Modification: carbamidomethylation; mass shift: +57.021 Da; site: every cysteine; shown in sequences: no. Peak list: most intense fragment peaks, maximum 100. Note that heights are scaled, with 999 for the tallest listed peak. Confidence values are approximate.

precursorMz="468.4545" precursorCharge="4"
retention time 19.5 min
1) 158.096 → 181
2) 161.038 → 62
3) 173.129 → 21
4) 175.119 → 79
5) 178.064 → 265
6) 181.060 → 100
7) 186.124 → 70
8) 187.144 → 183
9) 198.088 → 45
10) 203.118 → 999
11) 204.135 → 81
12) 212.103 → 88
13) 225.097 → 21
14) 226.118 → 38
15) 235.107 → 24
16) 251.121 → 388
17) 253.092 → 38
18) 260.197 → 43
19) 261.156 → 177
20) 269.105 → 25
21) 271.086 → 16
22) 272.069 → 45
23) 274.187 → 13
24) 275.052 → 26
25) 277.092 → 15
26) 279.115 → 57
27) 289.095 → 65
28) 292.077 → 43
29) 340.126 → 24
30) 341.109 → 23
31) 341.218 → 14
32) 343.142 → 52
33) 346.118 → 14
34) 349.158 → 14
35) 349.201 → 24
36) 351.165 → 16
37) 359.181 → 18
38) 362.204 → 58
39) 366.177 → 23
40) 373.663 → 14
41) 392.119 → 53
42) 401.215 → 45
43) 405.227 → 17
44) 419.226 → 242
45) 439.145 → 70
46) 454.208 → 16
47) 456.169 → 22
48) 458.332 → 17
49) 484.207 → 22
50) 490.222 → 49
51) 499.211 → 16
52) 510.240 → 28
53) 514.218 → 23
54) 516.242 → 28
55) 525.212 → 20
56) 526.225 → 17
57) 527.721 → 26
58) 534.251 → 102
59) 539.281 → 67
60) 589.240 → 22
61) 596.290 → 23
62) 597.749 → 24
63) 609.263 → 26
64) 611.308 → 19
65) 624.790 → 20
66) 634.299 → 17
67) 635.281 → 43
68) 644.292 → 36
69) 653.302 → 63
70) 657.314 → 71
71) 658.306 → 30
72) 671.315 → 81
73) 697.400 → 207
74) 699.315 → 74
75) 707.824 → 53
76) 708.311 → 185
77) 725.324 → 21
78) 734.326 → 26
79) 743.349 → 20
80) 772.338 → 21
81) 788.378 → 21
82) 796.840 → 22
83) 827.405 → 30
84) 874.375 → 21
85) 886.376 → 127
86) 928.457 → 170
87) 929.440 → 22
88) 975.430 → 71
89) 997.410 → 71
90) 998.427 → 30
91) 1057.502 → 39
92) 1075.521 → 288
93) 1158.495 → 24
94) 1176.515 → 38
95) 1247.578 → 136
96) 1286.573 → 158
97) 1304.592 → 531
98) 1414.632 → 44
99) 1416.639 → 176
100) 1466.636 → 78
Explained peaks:
| m/z | ion |
|---|---|
| 175.119 | y1 |
| 699.315 | y7 |
| 827.405 | y8 |
| 928.457 | y9 |
| 1075.521 | y10 |
| 359.181 | y10^3 |
| 1247.578 | y12 |
| 1304.592 | y13 |
| 796.840 | y15^2 |
| 279.115 | b2 |
| 439.145 | b3 |
| 1057.502 | y10-H2O |
| 1286.573 | y13-H2O |
| 644.292 | y13-NH3^2 |
| 1414.632 | y14-H2O |
| 707.824 | y14-H2O^2 |
| 708.311 | y14-NH3^2 |
| 251.121 | a2 |
| 346.118 | int. CQG |
Peptide candidates:
#1 FMCQGGDFTKHDGTGGR (99%)
Modifications: only the fixed ones; Theoretical neutral mass: 1869.7887 Da; Mass error: +0.1 ppm; Explained intensity: 32%; Backbone bonds with an ion: 9 of 16; Residues the ladder does not order: F1-M2, G6-D7, H11-G16

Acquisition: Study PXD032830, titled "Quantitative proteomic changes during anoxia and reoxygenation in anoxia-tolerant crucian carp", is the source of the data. Experimental condition: organism: Carassius carassius. The peptides result from digestion with trypsin. The experiment used Q Exactive as its mass spectrometer.